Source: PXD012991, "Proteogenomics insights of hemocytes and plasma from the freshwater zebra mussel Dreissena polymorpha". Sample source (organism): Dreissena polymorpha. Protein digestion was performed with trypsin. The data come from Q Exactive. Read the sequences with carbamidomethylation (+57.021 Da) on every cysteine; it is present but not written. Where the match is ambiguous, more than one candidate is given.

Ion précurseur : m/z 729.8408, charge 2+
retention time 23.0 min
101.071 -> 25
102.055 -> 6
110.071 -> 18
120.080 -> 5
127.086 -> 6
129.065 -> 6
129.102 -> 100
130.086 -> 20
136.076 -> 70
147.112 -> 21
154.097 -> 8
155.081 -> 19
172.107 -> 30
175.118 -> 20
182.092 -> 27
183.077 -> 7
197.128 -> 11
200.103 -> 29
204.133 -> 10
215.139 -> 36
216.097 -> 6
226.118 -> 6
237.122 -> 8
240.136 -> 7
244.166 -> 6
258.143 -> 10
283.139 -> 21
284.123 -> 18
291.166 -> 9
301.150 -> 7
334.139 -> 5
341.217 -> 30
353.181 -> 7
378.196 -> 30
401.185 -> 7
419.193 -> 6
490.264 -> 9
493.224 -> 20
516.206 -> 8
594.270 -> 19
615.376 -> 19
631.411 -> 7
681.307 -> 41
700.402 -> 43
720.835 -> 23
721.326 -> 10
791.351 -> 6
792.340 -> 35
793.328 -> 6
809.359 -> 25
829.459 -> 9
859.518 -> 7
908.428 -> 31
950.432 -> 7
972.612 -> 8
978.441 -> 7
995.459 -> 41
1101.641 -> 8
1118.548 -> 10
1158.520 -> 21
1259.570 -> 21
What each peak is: y1 at 147.112, y2 at 204.133, y3 at 291.166, y4 at 378.196, y5 at 493.224, y6 at 594.270, y7 at 681.307, y8 at 809.359, y9 at 908.428, y10 at 995.459, y11 at 1158.520, y12 at 1259.570, b2 at 200.103, b3 at 301.150, y1-H2O at 129.102, y1-NH3 at 130.086, y8-H2O at 791.351, y8-NH3 at 792.340, y10-NH3 at 978.441, b2-H2O at 182.092, b2-NH3 at 183.077, b3-H2O at 283.139, b3-NH3 at 284.123, a1 at 101.071, a2 at 172.107, parent-H2O^2+ at 720.835, parent-NH3^2+ at 721.326, int QS at 216.097, imm(Y) at 136.076
Best hit: QATYSVQSTDSSGK [99%]
PTMs: none
Elemental formula: C59H95N17O26
Theoretical neutral mass: 1457.6634 Da
Precursor error: +2.5 ppm
Cleavages seen: 12 of 13
Protein: LIM zinc-binding domain-containing protein (DPMN_157902, A0A9D4ELF1)
Residues: 144-157
Observed mass: 1457.667 Da
Stretches of unproven order: Q1-A2